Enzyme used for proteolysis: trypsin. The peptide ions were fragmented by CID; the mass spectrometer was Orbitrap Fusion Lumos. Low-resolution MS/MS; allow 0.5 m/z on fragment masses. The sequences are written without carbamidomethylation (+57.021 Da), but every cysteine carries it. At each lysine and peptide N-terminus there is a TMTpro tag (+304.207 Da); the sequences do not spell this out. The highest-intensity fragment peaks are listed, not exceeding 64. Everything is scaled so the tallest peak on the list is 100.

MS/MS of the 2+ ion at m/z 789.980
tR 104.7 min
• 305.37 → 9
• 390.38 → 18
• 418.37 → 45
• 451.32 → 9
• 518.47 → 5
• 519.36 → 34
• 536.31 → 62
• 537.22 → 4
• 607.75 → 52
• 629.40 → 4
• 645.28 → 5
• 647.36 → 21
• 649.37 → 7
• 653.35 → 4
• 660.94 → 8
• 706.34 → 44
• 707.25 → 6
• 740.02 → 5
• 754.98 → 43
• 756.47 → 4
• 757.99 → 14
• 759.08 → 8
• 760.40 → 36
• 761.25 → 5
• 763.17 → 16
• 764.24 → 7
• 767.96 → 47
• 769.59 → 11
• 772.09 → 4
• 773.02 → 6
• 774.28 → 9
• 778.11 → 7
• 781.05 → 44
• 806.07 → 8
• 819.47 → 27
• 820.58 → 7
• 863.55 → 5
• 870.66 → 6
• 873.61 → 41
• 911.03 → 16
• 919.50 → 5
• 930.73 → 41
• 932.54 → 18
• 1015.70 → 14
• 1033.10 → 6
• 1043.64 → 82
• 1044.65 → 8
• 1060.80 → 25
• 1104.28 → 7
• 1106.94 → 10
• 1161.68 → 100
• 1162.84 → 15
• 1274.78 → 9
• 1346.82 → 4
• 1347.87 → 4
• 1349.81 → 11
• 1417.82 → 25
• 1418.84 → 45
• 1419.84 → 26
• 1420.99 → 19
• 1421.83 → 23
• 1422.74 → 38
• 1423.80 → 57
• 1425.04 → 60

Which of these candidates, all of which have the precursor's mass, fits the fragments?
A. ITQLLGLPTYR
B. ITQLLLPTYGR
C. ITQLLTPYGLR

A

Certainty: very strong, 99%
Peak labels: 390.38 [a1], 418.37 [b1], 518.47 [y4-H2O], 519.36 [b2], 536.31 [y4], 537.22 [y4 M+1], 629.40 [b3-H2O], 647.36 [b3], 649.37 [y5], 706.34 [y6], 707.25 [y6 M+1], 760.40 [b4], 761.25 [b4 M+1], 781.05 [precursor-H2O 2+], 819.47 [y7], 820.58 [y7 M+1], 873.61 [b5], 930.73 [b6], 932.54 [y8], 1015.70 [a7], 1043.64 [b7], 1044.65 [b7 M+1], 1060.80 [y9], 1161.68 [y10], 1162.84 [y10 M+1]